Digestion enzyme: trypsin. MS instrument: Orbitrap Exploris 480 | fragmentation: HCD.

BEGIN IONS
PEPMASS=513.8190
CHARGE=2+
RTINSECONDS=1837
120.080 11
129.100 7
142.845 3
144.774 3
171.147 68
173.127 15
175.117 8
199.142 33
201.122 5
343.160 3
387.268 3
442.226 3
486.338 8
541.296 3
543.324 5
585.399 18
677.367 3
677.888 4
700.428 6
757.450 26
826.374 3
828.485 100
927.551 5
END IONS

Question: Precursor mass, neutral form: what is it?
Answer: Multiplying (m/z − 1.00728) by 2 gives a neutral mass of 1025.623 Da.

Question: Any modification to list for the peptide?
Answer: No, none to report.

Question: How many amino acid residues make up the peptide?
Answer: 10 amino acid residues.

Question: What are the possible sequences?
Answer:
* VVAGDVVVIR (99%)

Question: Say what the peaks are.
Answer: 171.147 a2, 175.117 y1, 199.142 b2, 343.160 int. VAGD, 387.268 y3, 442.226 b5, 486.338 y4, 541.296 b6, 585.399 y5, 700.428 y6, 757.450 y7, 828.485 y8, 927.551 y9

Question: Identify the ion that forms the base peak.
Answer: m/z 828.485 is due to y8, that is, the last 8 residues (AGDVVVIR), charge 1+.

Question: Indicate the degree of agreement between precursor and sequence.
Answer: Calculated m/z 513.8189 implies an error of +0.1 ppm.